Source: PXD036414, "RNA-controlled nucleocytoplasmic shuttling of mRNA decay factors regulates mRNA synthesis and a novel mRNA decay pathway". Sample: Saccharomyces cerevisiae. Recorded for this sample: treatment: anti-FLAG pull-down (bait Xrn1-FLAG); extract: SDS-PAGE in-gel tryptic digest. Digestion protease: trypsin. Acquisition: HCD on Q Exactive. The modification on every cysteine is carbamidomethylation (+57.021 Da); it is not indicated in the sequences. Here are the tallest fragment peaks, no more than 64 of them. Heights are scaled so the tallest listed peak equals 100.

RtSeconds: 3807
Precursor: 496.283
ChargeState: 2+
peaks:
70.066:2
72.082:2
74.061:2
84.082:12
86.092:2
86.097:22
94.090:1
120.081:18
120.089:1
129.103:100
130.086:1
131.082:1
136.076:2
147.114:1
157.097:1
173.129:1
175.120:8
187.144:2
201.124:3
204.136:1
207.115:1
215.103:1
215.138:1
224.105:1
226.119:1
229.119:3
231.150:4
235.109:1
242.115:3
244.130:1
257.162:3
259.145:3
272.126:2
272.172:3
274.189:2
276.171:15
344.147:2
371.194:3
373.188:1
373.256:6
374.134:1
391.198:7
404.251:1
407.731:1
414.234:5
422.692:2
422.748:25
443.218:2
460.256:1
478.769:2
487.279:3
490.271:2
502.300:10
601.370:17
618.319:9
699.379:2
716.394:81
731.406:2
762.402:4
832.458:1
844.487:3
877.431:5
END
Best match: FKDVEVVR (prob. 99%)
Calculated mass: 990.5498 Da; Explained intensity: 55%; Taxon: Saccharomyces cerevisiae; Observed mass: 990.551 Da
Fragment matches:
175.120  y1 +R
274.189  y2 +V
373.256  y3 +V
502.300  y4 +E
601.370  y5 +V
716.394  y6 +D
844.487  y7 +K
422.748  y7^2
276.171  b2 +FK
391.198  b3 +D
490.271  b4 +V
257.162  y2-NH3
414.234  y7-NH3^2
259.145  b2-NH3
373.188  b3-H2O
487.279  parent-H2O^2
201.124  int VE-CO
215.103  int DV
229.119  int VE
244.130  int KD
344.147  int DVE
443.218  int DVEV
72.082  immonium V
84.082  immonium K-NH3
120.081  immonium F